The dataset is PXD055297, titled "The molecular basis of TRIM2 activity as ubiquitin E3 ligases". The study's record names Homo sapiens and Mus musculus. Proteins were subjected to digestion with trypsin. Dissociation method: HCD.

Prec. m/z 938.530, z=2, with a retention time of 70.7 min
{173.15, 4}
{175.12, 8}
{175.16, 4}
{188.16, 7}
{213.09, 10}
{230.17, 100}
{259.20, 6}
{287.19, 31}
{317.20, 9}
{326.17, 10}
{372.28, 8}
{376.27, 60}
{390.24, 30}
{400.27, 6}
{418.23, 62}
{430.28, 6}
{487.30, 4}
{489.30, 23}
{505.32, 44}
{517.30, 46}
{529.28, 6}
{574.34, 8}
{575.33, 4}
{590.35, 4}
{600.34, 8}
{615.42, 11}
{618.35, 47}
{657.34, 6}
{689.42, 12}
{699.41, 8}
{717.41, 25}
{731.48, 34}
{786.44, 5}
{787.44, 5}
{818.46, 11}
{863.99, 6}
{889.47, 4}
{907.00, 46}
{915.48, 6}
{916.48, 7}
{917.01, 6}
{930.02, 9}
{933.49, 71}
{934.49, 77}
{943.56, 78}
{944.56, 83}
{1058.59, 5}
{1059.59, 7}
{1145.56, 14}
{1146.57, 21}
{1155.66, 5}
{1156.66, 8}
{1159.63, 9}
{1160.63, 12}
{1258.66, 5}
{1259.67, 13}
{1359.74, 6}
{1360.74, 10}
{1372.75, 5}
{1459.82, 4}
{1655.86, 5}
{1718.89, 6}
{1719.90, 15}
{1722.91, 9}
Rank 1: [+229.1629]-GMVTVTDPDLIEK[+229.1629] [confident]
Modifications: a TMT 6/10/11-plex tag on the N-terminus and a TMT 6/10/11-plex tag on K13 | Cleavages seen: 11 of 12 | Source protein: Ubiquitin-like modifier-activating enzyme 6 (Uba6, Q8C7R4) | Residues: 491-503 | Measured neutral mass: 1875.045 Da | Residues whose order the peaks leave open: P8-D9
Fragment annotation: internal-DP = 213.09, tag ion = 230.17, a1 = 259.20, b1 = 287.19, internal-PDL = 326.17, y1 = 376.27, a2 = 390.24, b2 = 418.23, y2-H2O = 487.30, a3 = 489.30, y2 = 505.32, b3 = 517.30, a4 = 590.35, b4-H2O = 600.34, b4 = 618.35, a5 = 689.42, b5-H2O = 699.41, b5 = 717.41, y4 = 731.48, y12-H2O^2 = 786.44, b6 = 818.46, b7-H2O = 915.48, b7-H2O M+1 = 916.48, p-NH3^2 = 930.02, b7 = 933.49, b7 M+1 = 934.49, y6 = 943.56, y6 M+1 = 944.56, y7 = 1058.59, b9 = 1145.56, y8 = 1159.63, y8 M+1 = 1160.63, b10 = 1258.66, y10 = 1359.74